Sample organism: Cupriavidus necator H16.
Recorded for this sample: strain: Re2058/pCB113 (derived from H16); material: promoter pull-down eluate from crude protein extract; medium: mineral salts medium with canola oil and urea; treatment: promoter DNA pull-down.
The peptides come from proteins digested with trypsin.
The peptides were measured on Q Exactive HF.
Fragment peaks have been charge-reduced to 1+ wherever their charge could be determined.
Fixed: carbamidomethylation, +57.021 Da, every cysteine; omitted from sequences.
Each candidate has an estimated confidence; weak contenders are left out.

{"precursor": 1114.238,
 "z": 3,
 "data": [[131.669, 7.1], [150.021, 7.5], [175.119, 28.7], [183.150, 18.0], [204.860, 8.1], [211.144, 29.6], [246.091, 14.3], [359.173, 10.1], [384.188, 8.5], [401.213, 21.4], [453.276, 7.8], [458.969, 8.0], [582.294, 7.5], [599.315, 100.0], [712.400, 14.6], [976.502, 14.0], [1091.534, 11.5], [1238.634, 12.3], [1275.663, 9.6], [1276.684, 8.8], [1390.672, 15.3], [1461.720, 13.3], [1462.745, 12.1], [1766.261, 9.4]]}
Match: [+26.0157]-LALEGDKGELGEVAIMNLADALDTYIPTPER [weak, 40%]
Precursor neutral mass: 3339.692 Da
What each peak is:
175.119  y1
183.150  a2
211.144  b2
246.091  internal MN
359.173  internal IMN
384.188  y3-17
401.213  y3
453.276  b4
582.294  y5-17
599.315  y5
712.400  y6
976.502  y8
1091.534  y9
1238.634  b12
1275.663  y11
1390.672  y12
1461.720  y13